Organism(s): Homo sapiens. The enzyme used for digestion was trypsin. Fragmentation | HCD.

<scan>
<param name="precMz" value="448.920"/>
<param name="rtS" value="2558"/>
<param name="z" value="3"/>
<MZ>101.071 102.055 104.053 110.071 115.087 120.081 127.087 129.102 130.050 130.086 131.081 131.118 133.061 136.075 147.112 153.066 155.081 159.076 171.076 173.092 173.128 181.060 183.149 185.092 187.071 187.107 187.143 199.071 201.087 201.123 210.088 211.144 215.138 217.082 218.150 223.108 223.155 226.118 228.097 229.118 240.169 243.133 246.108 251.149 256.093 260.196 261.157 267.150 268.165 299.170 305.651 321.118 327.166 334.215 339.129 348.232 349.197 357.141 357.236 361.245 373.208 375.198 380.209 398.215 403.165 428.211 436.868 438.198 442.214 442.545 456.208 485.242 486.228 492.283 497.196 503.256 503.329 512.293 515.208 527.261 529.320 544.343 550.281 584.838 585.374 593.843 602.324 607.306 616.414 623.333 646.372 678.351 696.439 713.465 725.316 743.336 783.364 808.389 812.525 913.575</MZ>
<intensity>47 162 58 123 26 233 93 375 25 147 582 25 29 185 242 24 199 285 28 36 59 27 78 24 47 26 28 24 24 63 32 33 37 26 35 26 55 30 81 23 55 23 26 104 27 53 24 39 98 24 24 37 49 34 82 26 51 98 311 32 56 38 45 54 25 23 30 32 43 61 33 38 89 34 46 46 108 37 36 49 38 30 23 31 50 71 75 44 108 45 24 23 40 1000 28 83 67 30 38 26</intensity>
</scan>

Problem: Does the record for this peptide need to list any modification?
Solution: No.

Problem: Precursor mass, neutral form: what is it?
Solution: It is 1343.738 Da, since (m/z − 1.00728) × 3 gives that value.

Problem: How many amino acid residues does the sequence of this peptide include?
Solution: 13 residues long.

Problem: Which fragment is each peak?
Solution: 713.465 [y6] | 131.081 [a2] | 129.102 [y1-18] | 357.236 [y6^2] | 159.076 [b2] | 147.112 [y1] | 102.055 [Imm-E] | 130.086 [y1-17] | 503.329 [y4] | 616.414 [y5] | 228.097 [int. GST-18] | 183.149 [int. PL-28] | 593.843 [y11^2] | 201.123 [int. TV] | 173.128 [int. TV-28] | 187.071 [int. EG] | 696.439 [y6-17] | 812.525 [y7] | 529.320 [y10^2] | 215.138 [int. LT] | 173.092 [int. AE-28] | 515.208 [b6-18] | 211.144 [int. PL] | 584.838 [y11-18^2] | 187.143 [int. LT-28] | 246.108 [int. GST] | 348.232 [y6-18^2] | 913.575 [y8] | 201.087 [int. AE]

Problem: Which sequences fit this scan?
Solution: SAEGSTVPLTRVK
P(correct): 99%

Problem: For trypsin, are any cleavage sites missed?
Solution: 1, namely after R11.